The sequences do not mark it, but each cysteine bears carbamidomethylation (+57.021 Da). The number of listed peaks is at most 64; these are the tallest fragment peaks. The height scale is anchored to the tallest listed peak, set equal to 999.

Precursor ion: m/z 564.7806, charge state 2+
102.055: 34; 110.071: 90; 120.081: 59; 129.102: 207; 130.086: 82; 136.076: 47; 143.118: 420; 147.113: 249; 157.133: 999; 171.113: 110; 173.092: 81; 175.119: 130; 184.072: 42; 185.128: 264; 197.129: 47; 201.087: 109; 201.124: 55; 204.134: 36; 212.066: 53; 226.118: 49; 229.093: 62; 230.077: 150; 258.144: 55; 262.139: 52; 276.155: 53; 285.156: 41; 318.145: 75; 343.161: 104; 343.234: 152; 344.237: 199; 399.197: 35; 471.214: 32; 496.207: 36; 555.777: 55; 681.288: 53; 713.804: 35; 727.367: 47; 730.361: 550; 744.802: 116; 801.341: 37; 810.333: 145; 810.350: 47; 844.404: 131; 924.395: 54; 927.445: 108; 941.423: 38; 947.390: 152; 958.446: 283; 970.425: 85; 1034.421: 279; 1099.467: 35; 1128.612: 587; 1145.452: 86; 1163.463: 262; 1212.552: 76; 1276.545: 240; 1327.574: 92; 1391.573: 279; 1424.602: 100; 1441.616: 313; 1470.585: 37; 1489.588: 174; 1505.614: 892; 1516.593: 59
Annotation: y(1) +K 147.113, y(2) +E 276.155, y(6) 730.361, y(7) +N 844.404, y(8) +N 958.446, b(2) +GI 171.113, b(3) +N 285.156, b(4) +N 399.197, y(1)-H2O 129.102, y(1)-NH3 130.086, y(2)-H2O 258.144, y(8)-NH3 941.423, y(8)-NH3²⁺ 471.214, a(2) 143.118, p-H2O²⁺ 555.777, immonium E 102.055
Sequence: GINNPDEIEK
Confidence: 99%
Modified residues: none | Formula: C47H77N13O19 | Calculated mass: 1127.5459 Da | Measured neutral mass: 1127.547 Da | Order not shown by the fragments: G1-I2, P5-I8

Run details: Biological source: Nicotiana benthamiana. Sample conditions: material: leaf nuclear fractions and isolated Cajal bodies; extract: fluorescence-activated sorted nuclei and particles, crosslink reversed; method: label-free, Orbitrap Exploris 480, top20 HCD; pooled peak list. The digest was prepared with trypsin. The peak lists were processed by MaxQuant, which moves fragments of known charge to their 1+ m/z.